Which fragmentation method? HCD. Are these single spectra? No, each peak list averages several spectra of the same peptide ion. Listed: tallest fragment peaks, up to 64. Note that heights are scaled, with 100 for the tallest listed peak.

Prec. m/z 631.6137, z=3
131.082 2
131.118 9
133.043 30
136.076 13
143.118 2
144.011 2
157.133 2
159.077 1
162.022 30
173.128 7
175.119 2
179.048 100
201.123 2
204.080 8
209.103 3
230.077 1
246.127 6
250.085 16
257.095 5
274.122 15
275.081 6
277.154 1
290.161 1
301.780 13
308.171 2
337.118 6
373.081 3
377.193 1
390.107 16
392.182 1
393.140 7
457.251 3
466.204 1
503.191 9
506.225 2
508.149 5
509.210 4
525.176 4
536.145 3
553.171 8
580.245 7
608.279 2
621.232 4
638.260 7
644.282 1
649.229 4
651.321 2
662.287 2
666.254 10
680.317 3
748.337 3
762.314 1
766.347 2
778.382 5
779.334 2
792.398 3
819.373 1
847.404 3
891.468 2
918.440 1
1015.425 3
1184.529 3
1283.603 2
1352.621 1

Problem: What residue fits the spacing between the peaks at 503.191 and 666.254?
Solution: The interval measures 163.063 and matches tyrosine (Y), residue mass 163.063.

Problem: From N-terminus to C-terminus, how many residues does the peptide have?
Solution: Residues: 16.

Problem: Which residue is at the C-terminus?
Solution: Cysteine (C).

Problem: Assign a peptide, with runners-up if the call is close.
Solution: IC[+57.0215]NDYIVNEQHAVSAC[+57.0215]
Certainty: almost certain
Other contenders: none close

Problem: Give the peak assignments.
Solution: 131.082 -> internal-SA-CO, 133.043 -> imm. C(cam), 136.076 -> imm. Y, 159.077 -> internal-SA, 179.048 -> y1, 209.103 -> internal-HA, 230.077 -> internal-ND, 246.127 -> a2, 250.085 -> y2, 274.122 -> b2, 275.081 -> internal-C[+57.0215]N, 277.154 -> internal-YI, 308.171 -> internal-HAV, 337.118 -> y3, 390.107 -> internal-C[+57.0215]ND, 392.182 -> internal-DYI, 393.140 -> internal-NDY, 466.204 -> internal-EQHA, 503.191 -> b4, 506.225 -> internal-NDYI, 509.210 -> internal-NEQH, 553.171 -> internal-C[+57.0215]NDY, 638.260 -> a5, 644.282 -> y6, 649.229 -> b5-NH3, 666.254 -> b5, 762.314 -> b6-NH3, 779.334 -> b6, 1015.425 -> y9

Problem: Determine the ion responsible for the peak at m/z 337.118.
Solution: The peak at m/z 337.118 comes from y3, that is, the last 3 residues (SAC), charge 1+.